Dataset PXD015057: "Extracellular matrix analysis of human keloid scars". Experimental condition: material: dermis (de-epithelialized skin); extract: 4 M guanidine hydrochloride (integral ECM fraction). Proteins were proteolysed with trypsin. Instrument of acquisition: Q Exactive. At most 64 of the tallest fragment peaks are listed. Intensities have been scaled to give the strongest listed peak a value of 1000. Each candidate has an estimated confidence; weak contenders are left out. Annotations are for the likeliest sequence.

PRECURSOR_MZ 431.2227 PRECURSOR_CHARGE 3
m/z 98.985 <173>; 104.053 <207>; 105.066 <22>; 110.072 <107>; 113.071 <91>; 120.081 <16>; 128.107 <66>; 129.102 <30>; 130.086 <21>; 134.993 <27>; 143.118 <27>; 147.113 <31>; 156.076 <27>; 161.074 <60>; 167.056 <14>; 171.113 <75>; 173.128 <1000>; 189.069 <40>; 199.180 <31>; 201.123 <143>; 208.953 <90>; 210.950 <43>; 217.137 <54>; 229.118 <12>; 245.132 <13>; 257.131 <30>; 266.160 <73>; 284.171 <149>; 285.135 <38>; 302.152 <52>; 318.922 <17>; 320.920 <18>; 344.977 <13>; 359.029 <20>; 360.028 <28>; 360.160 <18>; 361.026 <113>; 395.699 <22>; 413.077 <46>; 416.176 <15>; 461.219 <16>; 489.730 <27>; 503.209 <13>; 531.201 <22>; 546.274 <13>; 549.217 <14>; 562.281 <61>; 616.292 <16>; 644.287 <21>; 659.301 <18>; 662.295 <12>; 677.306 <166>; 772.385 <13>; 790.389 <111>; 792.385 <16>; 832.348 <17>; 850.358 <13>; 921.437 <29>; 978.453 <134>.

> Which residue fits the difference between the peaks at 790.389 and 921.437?
The gap amounts to 131.048; the matching residue is methionine (M) at residue mass 131.040.

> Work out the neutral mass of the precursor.
Neutral mass = 3 × (m/z − 1.00728) = 1290.646 Da.

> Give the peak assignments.
a2 (173.128), imm. M (104.053), y5 (677.306), y2 (284.171), b2 (201.123), y8 (978.453), y6 (790.389), imm. H (110.072), int IG (171.113), y2-H2O (266.160), y4 (562.281), int GM-CO (161.074), int MI-CO (217.137), int IGM (302.152), int GM (189.069), int FH (285.135), y1 (147.113), y1-H2O (129.102), y7 (921.437), int IG-CO (143.118), y8 2+ (489.730), y6 2+ (395.699), int DMFH (531.201), y1-NH3 (130.086), int MID (360.160), y5-H2O (659.301), imm. F (120.081), y7 2+ (461.219), int MFH (416.176), y9 2+ (546.274), y6-H2O (772.385), int MI (245.132), int ID (229.118)

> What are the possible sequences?
SIIGMIDMFHK 99%

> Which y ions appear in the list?
y1, y2, y4, y5, y6, y7, y8 and y9.

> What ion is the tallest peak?
Ion a2 is the peak at m/z 173.128: the first 2 residues (SI), charge 1+, minus CO.